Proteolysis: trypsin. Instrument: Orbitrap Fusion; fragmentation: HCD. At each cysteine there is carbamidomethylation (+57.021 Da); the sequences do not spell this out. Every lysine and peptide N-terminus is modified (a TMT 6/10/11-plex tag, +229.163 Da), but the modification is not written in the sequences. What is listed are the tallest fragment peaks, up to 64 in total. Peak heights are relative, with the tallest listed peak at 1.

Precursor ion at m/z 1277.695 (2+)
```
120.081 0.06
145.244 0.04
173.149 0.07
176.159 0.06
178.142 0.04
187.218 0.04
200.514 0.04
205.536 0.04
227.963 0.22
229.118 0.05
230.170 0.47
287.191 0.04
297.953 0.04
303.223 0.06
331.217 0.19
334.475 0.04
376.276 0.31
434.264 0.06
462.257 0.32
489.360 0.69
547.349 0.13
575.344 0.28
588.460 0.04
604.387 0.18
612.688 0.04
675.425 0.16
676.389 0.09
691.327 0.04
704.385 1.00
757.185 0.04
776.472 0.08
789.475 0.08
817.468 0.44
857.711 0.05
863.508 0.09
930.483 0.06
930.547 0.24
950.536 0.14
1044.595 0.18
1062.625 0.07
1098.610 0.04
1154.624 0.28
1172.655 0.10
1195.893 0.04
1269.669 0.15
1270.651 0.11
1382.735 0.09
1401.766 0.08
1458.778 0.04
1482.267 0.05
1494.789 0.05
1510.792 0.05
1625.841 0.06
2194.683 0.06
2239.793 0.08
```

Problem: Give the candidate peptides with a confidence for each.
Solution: TMLELLNQLDGFSSTADIK, firm, 99%

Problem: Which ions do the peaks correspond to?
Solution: y1 = 376.276, y2 = 489.360, y3 = 604.387, y4 = 675.425, y5 = 776.472, y6 = 863.508, y7 = 950.536, y9 = 1154.624, y11 = 1382.735, y12 = 1510.792, b1 = 331.217, b2 = 462.257, b3 = 575.344, b4 = 704.385, b5 = 817.468, b6 = 930.547, b7 = 1044.595, b8 = 1172.655, a1 = 303.223, a2 = 434.264, a3 = 547.349, a4 = 676.389, a5 = 789.475, internal-LD = 229.118, Imm-F = 120.081, tag ion = 230.170

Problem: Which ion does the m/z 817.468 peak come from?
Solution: The ion at m/z 817.468 is b5, corresponding to the first 5 residues (TMLEL), charge 1+.

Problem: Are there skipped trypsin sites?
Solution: Zero.

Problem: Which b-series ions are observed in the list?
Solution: b1, b2, b3, b4, b5, b6, b7 and b8.

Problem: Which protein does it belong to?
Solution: 26S proteasome regulatory complex subunit p50 (Rpt5, Q9V3V6), residues 298 to 316.